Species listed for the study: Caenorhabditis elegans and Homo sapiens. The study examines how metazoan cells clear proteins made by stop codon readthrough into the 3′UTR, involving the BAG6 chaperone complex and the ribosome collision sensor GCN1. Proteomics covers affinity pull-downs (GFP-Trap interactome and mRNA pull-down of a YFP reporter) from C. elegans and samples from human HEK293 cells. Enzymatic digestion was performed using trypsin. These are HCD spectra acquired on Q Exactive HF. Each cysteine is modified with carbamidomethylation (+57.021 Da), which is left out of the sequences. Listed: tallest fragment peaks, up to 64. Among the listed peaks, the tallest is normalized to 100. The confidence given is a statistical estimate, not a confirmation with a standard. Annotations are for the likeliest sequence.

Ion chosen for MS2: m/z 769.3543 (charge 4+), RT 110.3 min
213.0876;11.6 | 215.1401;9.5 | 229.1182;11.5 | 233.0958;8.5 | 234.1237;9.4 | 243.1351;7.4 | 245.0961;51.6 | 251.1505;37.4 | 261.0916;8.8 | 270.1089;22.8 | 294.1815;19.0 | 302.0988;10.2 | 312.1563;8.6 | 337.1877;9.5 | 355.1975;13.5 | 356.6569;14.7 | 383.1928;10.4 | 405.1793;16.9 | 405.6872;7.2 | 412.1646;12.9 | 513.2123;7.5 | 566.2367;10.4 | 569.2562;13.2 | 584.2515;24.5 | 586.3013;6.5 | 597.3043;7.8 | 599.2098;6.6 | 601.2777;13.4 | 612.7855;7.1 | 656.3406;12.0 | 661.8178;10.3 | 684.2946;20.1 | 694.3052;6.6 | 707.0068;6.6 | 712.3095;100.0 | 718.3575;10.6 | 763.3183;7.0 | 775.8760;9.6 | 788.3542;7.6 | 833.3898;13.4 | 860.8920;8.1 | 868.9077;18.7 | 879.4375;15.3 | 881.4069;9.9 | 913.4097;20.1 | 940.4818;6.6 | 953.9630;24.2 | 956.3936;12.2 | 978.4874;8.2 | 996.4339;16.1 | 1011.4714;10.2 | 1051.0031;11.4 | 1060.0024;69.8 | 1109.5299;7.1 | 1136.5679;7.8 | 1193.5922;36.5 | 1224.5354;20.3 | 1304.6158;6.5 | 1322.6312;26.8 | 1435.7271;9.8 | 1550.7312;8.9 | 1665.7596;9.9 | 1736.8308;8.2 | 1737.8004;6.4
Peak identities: no ion series assigned
Best match: not identified
Measured neutral mass: 3073.388 Da